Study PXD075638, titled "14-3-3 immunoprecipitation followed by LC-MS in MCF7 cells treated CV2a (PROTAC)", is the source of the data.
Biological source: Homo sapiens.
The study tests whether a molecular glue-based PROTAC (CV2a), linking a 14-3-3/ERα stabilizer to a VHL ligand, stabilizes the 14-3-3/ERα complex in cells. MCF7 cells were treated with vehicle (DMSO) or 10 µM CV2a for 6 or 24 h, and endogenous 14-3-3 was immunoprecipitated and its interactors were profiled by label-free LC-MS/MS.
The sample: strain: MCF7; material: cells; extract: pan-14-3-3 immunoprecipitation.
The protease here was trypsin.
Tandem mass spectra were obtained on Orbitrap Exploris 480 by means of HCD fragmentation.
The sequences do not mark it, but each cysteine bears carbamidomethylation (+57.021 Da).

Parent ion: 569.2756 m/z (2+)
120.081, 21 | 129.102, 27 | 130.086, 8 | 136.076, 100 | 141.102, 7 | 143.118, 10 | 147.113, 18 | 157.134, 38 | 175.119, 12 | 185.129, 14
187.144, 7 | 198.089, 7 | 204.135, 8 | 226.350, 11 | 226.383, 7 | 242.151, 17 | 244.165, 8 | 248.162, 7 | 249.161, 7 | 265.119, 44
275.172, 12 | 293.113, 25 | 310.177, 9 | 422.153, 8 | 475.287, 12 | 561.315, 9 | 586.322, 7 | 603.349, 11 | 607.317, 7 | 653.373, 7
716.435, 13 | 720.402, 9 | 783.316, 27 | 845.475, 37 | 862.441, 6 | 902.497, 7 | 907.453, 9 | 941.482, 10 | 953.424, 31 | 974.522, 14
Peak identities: 129.10 -> y1-H2O+ | 130.09 -> y1-NH3+ | 136.08 -> imm. Y | 147.11 -> y1+ | 157.13 -> a2+ | 185.13 -> b2+ | 242.15 -> b3+ | 310.18 -> y2+ | 783.32 -> y6+ | 953.42 -> y8+
Putative peptide: ALGLN[Deamidated]ENDYK, probability 55%; else ALGLNEN[Deamidated]DYK, probability 45%
Protein: Unconventional myosin-VI (MYO6, Q9UM54)